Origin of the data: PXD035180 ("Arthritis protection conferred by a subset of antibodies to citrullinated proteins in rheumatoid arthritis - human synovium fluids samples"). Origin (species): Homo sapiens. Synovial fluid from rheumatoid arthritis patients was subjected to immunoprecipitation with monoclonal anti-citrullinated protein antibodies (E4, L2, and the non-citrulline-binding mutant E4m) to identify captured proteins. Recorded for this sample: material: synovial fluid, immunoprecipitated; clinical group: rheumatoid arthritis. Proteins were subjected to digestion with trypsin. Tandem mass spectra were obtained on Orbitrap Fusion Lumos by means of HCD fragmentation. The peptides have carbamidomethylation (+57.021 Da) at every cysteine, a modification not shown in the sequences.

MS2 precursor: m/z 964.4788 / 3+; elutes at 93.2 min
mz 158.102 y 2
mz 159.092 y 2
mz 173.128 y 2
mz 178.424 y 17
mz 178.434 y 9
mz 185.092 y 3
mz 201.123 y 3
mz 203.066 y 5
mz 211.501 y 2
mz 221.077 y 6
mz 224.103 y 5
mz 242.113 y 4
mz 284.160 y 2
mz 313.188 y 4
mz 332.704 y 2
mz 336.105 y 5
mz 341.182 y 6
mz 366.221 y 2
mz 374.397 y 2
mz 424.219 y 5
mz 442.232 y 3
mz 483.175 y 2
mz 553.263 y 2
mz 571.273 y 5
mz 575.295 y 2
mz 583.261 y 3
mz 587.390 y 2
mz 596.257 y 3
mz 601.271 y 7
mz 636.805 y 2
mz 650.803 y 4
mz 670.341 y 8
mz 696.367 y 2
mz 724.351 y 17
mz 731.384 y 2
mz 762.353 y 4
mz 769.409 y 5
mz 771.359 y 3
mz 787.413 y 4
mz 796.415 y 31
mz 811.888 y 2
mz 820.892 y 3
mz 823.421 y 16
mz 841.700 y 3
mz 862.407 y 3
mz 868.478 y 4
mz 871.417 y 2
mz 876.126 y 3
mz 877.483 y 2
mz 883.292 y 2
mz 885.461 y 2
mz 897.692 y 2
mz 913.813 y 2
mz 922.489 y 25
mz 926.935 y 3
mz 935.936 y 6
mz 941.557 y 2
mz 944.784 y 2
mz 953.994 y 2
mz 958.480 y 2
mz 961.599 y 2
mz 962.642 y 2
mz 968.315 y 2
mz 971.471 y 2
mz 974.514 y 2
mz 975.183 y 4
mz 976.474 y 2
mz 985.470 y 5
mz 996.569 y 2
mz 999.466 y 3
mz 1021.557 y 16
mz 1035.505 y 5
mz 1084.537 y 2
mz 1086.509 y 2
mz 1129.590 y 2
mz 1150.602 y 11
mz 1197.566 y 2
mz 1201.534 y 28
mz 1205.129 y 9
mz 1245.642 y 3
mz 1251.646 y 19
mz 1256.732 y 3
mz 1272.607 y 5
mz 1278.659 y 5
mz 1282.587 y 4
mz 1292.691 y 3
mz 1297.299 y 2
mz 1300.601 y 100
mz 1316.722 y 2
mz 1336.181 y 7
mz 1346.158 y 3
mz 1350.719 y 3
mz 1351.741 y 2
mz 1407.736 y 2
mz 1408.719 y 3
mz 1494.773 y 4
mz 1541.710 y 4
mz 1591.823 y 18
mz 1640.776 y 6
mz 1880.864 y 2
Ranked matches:
  VTTVASHTSDSDVPSGVTEVVVKLFDSD	secure
Mods: none
Mass error: +2.1 ppm
Bonds covered: 19 of 27
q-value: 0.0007
Precursor neutral mass: 2890.415 Da
Residues the ladder does not order: V1-T2, T3-H7, T8-D10, S27-D28
Assigned peaks:
1300.601	b13
796.415	y15^2+
1201.534	b12
922.489	y8
1251.646	y11
1591.823	y15
724.351	y6
823.421	y7
1021.557	y9
1150.602	y10
1205.129	b24^2+
1336.181	b26^2+
601.271	b12^2+
221.077	y2
341.182	internal-VPSG
1640.776	b17
935.936	b19^2+
224.103	internal-PSG-H2O
1278.659	b25^2+
1272.607	a13
336.105	y3
571.273	internal-PSGVTE
985.470	b20^2+
203.066	y2-H2O
787.413	y15-H2O^2+
1282.587	b13-H2O
242.113	internal-PSG
650.803	b13^2+
1541.710	b16
1494.773	y14
762.353	b16-H2O^2+
1350.719	y12
771.359	b16^2+
926.935	b19-H2O^2+
201.123	b2
820.892	b17^2+
999.466	b10
1346.158	y26^2+
596.257	y5
185.092	internal-PS
442.232	internal-PSGVT
862.407	b18-H2O^2+
1407.736	y13
811.888	b17-H2O^2+
173.128	a2
1084.537	b22^2+
958.480	precursor-H2O^3+
1086.509	b11
871.417	b18^2+
696.367	b7
483.175	y4
284.160	b3-H2O
976.474	b20-H2O^2+